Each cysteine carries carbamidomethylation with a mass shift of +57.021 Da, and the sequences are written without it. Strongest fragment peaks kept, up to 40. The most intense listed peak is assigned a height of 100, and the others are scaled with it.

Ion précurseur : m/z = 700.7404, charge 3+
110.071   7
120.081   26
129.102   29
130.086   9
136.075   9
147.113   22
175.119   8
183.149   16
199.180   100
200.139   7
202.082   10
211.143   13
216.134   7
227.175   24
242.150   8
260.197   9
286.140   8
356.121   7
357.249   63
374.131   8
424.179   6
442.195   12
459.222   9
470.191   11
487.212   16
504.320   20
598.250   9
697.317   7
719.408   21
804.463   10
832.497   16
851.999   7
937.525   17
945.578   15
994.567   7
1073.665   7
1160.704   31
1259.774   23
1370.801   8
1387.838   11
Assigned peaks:
120.081 imm. F
129.102 y1-18
130.086 y1-17
147.113 y1
183.149 int(PL-28)
199.180 a2
202.082 int(SN)
211.143 int(PL)
216.134 int(SK)
227.175 b2
242.150 int(LQ)
260.197 y2
286.140 int(LGD)
357.249 y3
374.131 int(GDSN)
504.320 y4
719.408 y6
832.497 y7
937.525 y17^2
945.578 y8
1073.665 y9
1160.704 y10
1259.774 y11
1370.801 y12-17
1387.838 y12
ID: ILGDSNLQVSKLLSQFPLK
Posterior probability: 0.99
Mods: none | Precursor error: +0.2 ppm | Intensity explained: 80% | Neutral mass: 2099.199 Da | Residues the ladder does not order: G3-L7, S14-Q15

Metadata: Conditions of this sample: run type: standard. Fragmentation used: HCD. No biological sample was used; the peptides were synthesised.